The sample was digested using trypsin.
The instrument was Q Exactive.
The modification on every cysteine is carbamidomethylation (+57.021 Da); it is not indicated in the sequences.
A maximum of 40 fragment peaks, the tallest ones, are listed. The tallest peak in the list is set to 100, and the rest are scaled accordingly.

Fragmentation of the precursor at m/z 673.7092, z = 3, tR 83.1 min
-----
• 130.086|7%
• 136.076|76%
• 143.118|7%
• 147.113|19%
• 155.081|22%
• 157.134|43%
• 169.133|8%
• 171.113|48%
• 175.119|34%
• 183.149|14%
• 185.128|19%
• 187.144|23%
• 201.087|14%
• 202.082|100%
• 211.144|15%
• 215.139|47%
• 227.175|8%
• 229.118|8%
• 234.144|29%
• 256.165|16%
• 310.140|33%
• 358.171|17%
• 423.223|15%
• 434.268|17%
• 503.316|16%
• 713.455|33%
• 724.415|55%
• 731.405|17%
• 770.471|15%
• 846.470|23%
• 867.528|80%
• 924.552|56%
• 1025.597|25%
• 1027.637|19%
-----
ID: SNVGITPPDITGPGPIGLVSK
Probability: 0.99
Molecular formula: C90H151N23O29
Calculated monoisotopic mass: 2018.1048 Da
Intensity explained: 69%
Bond coverage: 11 of 20
Fragment assignments:
-----
• 130.086|7% (y1-NH3)
• 136.076|76% (n/a)
• 143.118|7% (internal GI-CO)
• 147.113|19% (y1)
• 155.081|22% (internal GP)
• 157.134|43% (n/a)
• 169.133|8% (n/a)
• 171.113|48% (internal GI)
• 175.119|34% (n/a)
• 183.149|14% (internal PI-CO)
• 185.128|19% (n/a)
• 187.144|23% (n/a)
• 201.087|14% (n/a)
• 202.082|100% (b2)
• 211.144|15% (internal PI)
• 215.139|47% (y4-NH3^2)
• 227.175|8% (n/a)
• 229.118|8% (internal DI)
• 234.144|29% (y2)
• 256.165|16% (n/a)
• 310.140|33% (internal PPD)
• 358.171|17% (b4)
• 423.223|15% (internal PPDI)
• 434.268|17% (y9^2)
• 503.316|16% (y5)
• 713.455|33% (y7)
• 724.415|55% (y15^2)
• 731.405|17% (n/a)
• 770.471|15% (y8)
• 846.470|23% (n/a)
• 867.528|80% (y9)
• 924.552|56% (y10)
• 1025.597|25% (y11)
• 1027.637|19% (n/a)
-----